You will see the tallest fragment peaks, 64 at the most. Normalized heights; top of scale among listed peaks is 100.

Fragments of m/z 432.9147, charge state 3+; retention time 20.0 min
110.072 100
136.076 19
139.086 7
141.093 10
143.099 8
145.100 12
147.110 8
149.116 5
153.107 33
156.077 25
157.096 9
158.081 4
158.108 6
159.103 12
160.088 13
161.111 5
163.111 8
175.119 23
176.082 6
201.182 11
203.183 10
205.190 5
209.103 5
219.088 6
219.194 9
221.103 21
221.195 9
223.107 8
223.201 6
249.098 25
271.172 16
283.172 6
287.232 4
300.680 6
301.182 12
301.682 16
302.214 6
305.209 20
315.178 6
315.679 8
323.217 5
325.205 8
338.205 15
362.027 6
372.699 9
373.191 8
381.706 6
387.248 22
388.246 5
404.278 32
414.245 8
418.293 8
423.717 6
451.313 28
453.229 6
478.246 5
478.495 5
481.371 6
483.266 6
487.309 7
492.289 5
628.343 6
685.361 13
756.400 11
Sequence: (itraq8)-VHAGGPGLER (prob. 98%)
PTMs: an iTRAQ 8-plex tag on the N-terminus | Theoretical neutral mass: 1295.7253 Da | Precursor error: -2.3 ppm | Intensity explained: 26% | Source protein: Putative filamin-A isoform X4 (C7M84_021889, A0A3R7Q393) | Protein positions: 514-523 | Protein's organism: Penaeus vannamei | Observed mass: 1295.722 Da | Residues whose order the peaks leave open: G5-E9
Marked peaks:
ion	m/z
imm H	110.072
b1	404.278
y1	175.119
b2^2	271.172
y7	685.361
y8	756.400
y6	628.343

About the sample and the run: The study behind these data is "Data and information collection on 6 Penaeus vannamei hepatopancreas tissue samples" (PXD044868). Source species: Penaeus vannamei. Digestion of the proteins employed trypsin. Mass spectrometer used: Q Exactive HF.